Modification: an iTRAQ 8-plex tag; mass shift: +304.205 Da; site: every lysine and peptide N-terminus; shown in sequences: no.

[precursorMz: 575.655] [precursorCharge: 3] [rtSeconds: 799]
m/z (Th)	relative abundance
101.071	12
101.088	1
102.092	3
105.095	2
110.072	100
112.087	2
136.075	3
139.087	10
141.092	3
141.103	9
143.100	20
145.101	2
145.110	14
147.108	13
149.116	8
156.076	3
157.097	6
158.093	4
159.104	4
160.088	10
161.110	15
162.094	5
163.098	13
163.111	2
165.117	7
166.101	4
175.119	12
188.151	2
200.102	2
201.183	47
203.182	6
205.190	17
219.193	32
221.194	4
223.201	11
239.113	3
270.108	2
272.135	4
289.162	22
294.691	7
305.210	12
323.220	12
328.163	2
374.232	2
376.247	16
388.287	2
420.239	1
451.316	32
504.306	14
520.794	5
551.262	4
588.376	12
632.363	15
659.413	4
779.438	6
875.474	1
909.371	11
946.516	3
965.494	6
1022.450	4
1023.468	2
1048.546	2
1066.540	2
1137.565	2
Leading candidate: AQQFADTAHK
Match probability: 0.99
Modifications: only the fixed ones | Monoisotopic mass: 1723.9467 Da | Cleavages seen: 9 of 9 | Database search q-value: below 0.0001 | Observed mass: 1723.943 Da | Order not fixed by the main ion series: none
Matched peaks: 101.071 imm(Q), 110.072 imm(H), 294.691 y2^2, 305.210 intact tag, 376.247 b1, 451.316 y1, 504.306 b2, 588.376 y2, 632.363 b3, 659.413 y3, 779.438 b4, 875.474 y5, 946.516 y6, 965.494 b6, 1066.540 b7, 1137.565 b8

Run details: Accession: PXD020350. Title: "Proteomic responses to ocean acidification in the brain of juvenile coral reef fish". The biological material was derived from Acanthochromis polyacanthus. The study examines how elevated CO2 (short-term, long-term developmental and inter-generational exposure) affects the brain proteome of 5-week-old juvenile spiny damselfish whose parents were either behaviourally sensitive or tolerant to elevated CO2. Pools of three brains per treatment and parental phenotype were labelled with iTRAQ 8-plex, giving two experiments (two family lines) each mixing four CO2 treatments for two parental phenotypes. Sample details: material: whole brain; time: juvenile, 5 weeks old; extract: protein, tryptic peptides, SCX fractionated; mixed channels: control and elevated CO2 (short-term, long-term, inter-generational) for sensitive and tolerant parental phenotypes. Enzyme used for proteolysis: trypsin. Acquired on Q Exactive HF.